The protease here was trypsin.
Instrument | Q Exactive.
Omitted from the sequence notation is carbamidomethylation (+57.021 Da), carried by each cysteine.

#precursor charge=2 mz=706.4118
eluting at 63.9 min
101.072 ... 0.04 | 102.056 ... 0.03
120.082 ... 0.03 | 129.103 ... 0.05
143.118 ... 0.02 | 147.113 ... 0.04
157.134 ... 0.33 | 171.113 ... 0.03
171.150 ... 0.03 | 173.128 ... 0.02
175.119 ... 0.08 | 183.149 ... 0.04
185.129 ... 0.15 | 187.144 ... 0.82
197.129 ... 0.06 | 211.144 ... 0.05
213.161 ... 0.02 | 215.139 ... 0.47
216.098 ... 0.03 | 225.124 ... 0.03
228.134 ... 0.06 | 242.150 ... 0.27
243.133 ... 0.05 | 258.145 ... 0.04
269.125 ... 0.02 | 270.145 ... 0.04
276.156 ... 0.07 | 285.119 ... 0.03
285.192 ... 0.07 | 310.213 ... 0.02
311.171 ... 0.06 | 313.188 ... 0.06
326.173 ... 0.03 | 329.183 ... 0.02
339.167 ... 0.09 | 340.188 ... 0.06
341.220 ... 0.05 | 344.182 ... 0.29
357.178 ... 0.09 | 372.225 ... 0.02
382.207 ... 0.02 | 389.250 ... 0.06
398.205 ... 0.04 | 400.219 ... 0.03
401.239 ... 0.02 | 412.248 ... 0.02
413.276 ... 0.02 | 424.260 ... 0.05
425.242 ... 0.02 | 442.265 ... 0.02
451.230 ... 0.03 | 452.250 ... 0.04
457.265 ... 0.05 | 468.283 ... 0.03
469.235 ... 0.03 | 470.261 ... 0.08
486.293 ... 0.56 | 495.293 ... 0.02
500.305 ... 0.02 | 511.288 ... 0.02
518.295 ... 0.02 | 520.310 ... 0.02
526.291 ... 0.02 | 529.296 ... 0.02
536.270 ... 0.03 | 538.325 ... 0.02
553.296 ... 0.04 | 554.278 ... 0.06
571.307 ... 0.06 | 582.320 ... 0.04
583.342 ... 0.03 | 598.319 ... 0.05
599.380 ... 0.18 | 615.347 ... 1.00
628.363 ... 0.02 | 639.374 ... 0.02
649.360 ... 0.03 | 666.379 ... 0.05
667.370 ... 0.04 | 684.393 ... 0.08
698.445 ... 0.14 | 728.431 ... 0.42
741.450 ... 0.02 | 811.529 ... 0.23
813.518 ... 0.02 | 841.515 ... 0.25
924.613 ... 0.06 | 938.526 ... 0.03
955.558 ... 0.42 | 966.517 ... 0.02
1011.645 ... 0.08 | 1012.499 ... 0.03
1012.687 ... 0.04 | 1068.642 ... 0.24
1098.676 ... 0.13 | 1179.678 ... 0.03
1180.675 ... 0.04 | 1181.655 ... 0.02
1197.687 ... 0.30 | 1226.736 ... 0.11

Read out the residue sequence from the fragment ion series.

The precursor at m/z 706.4118, charge 2+, has a neutral mass of 1410.809 Da.

y series | from C-terminus | start H2O + H+ (19.018):
y1 175.119: +156.101 = R
y3 389.250: +214.131 = possibly L/I + T (order not shown)
y4 518.295: +129.045 = E
y5 615.347: +97.052 = P
y6 728.431: +113.084 = L/I
y7 841.515: +113.084 = L/I
y8 955.558: +114.043 = N
y9 1068.642: +113.084 = L/I
y10 1197.687: +129.045 = E
What remains between the final y ion and the whole peptide (MH+)? 214.13 = possibly L/I + T (order not shown)

b-ion ladder, read starting at the N-terminus, from a single proton (1.007):
b2 215.139: +214.132 = possibly L/I + T (order not shown)
b3 344.182: +129.043 = E
b4 457.265: +113.083 = L/I
b5 571.307: +114.042 = N
b6 684.393: +113.086 = L/I

Together the steps give (214.132 Da)ELNLLPE(214.131 Da)R, with each open stretch written as its mass. Any L could be I.

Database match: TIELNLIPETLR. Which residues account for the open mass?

214.132: TI, 214.132 by calculation
214.131: TL, 214.132 by calculation
Total: 1410.808 Da calculated, 1410.809 Da from the precursor.

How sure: 0.99
Fragment annotation: y5 at 615.347; a2 at 187.144; b2 at 215.139; y8 at 955.558; y6 at 728.431; y10 at 1197.687; b3 at 344.182; y7 at 841.515; y9 at 1068.642; ELN internal at 357.178; ELN-H2O internal at 339.167; y1 at 175.119; b6 at 684.393; IELN internal at 470.261; b5-NH3 at 554.278; y3 at 389.250; LN internal at 228.134; IPE internal at 340.188; b2-H2O at 197.129; b5 at 571.307; IP internal at 211.144; IE internal at 243.133; y5-NH3 at 598.319; b6-H2O at 666.379; b4 at 457.265; LNL internal at 341.220; b5-H2O at 553.296; b6-NH3 at 667.370; IP-CO internal at 183.149; b3-H2O at 326.173; IE-H2O internal at 225.124; imm(E) at 102.056; y8-NH3 at 938.526; y10-H2O at 1179.678; y4 at 518.295; y3-NH3 at 372.225
Probably mixed in: ALGASSILVLPIEK (2+), giving y1 at 147.113; b2 at 185.129; b3 at 242.150; y2 at 276.156; b4 at 313.188; b5 at 400.219; y4 at 486.293; y5 at 599.380; y6 at 698.445; y7 at 811.529; y8 at 924.613; y9 at 1011.645; y10 at 1098.676; y12 at 1226.736